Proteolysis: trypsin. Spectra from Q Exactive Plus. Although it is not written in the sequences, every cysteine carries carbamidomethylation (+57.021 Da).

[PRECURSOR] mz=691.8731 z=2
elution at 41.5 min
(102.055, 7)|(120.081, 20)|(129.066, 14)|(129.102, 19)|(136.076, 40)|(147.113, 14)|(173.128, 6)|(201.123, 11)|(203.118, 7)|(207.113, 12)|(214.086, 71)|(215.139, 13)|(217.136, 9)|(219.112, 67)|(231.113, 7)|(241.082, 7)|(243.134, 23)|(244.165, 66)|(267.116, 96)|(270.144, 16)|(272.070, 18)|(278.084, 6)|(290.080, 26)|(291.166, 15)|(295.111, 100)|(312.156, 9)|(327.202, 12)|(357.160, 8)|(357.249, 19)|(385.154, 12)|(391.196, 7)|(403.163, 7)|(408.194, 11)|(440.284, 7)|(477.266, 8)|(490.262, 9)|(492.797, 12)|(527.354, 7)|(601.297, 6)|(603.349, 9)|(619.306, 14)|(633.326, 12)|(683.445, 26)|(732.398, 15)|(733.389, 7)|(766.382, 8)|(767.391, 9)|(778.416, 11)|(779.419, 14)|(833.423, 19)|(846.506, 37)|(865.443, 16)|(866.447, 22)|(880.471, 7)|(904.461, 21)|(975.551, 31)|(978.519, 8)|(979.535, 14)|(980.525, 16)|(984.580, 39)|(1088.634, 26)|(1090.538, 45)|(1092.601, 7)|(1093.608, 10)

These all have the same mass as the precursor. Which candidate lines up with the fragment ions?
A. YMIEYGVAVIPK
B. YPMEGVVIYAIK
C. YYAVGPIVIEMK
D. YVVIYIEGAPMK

A
Series b and y, matched ions: 10 for A, 1 for B, 1 for C and 2 for D.

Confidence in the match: firm, 99%
Annotated peaks: 102.055 -> immonium E, 129.102 -> y1-H2O, 136.076 -> immonium Y, 147.113 -> y1, 244.165 -> y2, 267.116 -> a2, 295.111 -> b2, 327.202 -> internal GVAV, 357.249 -> y3, 391.196 -> internal YGVA, 408.194 -> b3, 527.354 -> y5, 683.445 -> y7, 846.506 -> y8, 975.551 -> y9, 1088.634 -> y10
Likely also present: ECILSGMLSVSGK (2+, m/z 690.84): 290.080 -> b2, 291.166 -> y3, 403.163 -> b3, 477.266 -> y5, 778.416 -> y8, 865.443 -> y9